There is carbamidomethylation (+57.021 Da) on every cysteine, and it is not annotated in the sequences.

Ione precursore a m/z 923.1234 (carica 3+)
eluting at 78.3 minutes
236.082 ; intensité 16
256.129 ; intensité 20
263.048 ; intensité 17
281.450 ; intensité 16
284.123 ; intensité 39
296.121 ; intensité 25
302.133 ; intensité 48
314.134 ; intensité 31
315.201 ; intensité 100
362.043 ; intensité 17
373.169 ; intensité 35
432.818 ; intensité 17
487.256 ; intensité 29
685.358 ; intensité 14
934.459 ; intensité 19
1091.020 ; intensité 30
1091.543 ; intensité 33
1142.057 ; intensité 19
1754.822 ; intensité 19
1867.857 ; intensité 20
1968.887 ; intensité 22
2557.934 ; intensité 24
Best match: DSVALTPSEIAEGQALMARPQDGDPAK (very likely, 90%)
PTMs: none
Chemical formula: C116H191N33O43S
Calculated monoisotopic mass: 2766.3494 Da
Precursor error: -0.4 ppm
Source protein: Putative Peptidyl-prolyl cis-trans isomerase D (NITMOv2_0866, A0A0K2G8J9)
Organism: Nitrospira moscoviensis
Residues the ladder does not order: D1-V3, L5-T6, P7-E9, A11-Q14, A15-D22, G23-D24, P25-K27
Ions assigned:
284.123 b3-H2O+
296.121 internal PSE-H2O
302.133 b3+
314.134 internal PSE
315.201 y3+
373.169 b4+
487.256 y5+
685.358 y13++
934.459 y18++
1091.020 y21++
1754.822 y17+

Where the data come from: This sample is of Nitrospira moscoviensis origin. Recorded for this sample: run type: fraction series; strain: M-1; genome: NZ_CP011801.1; material: cells; medium: NOB mineral salts medium with nitrite; setting: membrane bioreactor, steady state; extract: soluble protein fraction, high pH reversed-phase fractionated; fraction: high pH fraction 4. Digested with trypsin. Mass spectrometer used: Q Exactive.